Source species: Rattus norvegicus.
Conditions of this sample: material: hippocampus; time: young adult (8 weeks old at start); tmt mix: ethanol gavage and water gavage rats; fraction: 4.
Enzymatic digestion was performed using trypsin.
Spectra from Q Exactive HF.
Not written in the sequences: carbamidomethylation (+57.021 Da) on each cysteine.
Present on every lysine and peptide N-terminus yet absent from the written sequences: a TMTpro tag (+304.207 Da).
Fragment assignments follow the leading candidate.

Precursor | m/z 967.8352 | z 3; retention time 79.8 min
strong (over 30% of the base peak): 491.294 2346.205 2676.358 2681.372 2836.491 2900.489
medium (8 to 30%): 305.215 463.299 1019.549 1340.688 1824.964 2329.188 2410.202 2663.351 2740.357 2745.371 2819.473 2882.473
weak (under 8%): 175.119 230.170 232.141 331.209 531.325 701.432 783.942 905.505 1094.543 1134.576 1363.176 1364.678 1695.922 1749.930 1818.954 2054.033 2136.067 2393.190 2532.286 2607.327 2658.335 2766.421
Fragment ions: {"175.119": "y1", "232.141": "y2", "331.209": "y3", "531.325": "y5", "905.505": "y9", "1019.549": "y10", "1134.576": "y11", "783.942": "y12^2", "1695.922": "y13", "1824.964": "y14", "2054.033": "y16", "491.294": "b1", "701.432": "b3", "2393.190": "y19-18", "1818.954": "b10-64", "463.299": "a1", "305.215": "intact tag"}
Peptide: WPLM(ox)NDEEKDNSSTVSIVGR
Est. probability: 0.99
Share of listed intensity explained: 28%
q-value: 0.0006
Protein: Dmx-like 2 (Dmxl2, F1M3W5)
Residues: 1053-1072
Protein's organism: Rattus norvegicus
Order taken from the database: P2-L3, N5-D6, S12-V15, S16-I17